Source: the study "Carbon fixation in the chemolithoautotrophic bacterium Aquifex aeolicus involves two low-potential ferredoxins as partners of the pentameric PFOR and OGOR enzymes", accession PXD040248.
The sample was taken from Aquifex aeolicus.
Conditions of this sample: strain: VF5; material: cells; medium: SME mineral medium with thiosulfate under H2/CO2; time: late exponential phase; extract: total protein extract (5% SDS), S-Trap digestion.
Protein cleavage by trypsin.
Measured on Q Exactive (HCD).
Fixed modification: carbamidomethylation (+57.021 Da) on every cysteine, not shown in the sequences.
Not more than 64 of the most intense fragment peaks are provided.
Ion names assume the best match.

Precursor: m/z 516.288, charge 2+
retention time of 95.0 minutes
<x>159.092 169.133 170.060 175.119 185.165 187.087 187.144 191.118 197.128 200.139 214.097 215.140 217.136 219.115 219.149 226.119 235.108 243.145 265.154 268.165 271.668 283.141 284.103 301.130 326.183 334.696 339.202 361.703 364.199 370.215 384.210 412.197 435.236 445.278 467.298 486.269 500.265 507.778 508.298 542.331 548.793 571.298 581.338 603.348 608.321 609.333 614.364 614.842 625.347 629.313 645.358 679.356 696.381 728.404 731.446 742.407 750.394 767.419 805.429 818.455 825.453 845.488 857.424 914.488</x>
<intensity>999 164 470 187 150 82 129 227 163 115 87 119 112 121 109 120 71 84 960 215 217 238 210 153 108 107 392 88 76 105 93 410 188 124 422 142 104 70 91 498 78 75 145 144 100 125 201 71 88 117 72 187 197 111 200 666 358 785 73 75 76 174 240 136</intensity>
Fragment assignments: 159.092 [immonium W]; 169.133 [internal PV-CO]; 191.118 [internal AF-CO]; 197.128 [internal PV]; 219.115 [internal AF]; 243.145 [internal NK]; 265.154 [y2]; 268.165 [internal PVA]; 284.103 [b2-NH3]; 301.130 [b2]; 339.202 [internal PVAA]; 384.210 [b7 2+]; 412.197 [b3-NH3]; 486.269 [internal PVAAF]; 507.778 [parent-NH3 2+]; 603.348 [y6]; 608.321 [b5-NH3]; 625.347 [b5]; 679.356 [b6-NH3]; 696.381 [b6]; 731.446 [y7]; 750.394 [b7-NH3]; 767.419 [b7]; 845.488 [y8]; 914.488 [b8]
Possible identities:
- WNKPVAAFV | very strong, 99%
Calculated monoisotopic mass: 1030.5600 Da | Bond coverage: 7 of 8 | From protein: Succinyl-CoA ligase alpha subunit (sucD1, O67729) | Residues: 267-275 | Order not fixed by the main ion series: P4-V5